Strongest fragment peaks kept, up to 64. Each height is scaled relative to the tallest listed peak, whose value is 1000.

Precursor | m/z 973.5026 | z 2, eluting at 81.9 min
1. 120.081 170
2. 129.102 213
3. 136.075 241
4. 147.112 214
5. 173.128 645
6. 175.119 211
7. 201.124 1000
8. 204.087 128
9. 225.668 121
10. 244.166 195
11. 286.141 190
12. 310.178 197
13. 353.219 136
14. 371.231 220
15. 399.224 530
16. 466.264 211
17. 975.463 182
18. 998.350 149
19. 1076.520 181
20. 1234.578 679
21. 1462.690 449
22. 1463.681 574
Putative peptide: TVIGIDLGTTYSC[Carbamidomethyl]VGVYK
Conf.: 99%
Modified residues: carbamidomethylation on C13 | Chemical formula: C87H140N20O28S | Theoretical neutral mass: 1944.9867 Da | Precursor error: +2.0 ppm | Share of listed intensity explained: 86% | Backbone bonds with an ion: 9 of 17 | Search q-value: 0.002
Peaks accounted for: 129.10 = y1-H2O | 136.08 = immonium Y | 147.11 = y1 | 173.13 = a2 | 201.12 = b2 | 286.14 = int. GID | 310.18 = y2 | 353.22 = b4-H2O | 371.23 = b4 | 399.22 = int. IGID | 466.26 = y4 | 975.46 = y8 | 1076.52 = y9 | 1234.58 = y11 | 1462.69 = y13 | 1463.68 = y13 iso1

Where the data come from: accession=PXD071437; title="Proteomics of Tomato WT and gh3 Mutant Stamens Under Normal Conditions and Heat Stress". Taxonomy: Solanum lycopersicum. Recorded for this sample: strain: Micro-Tom; material: stamens from 10 mm floral buds. The proteins were cleaved with trypsin. Instrument for these spectra: Q Exactive.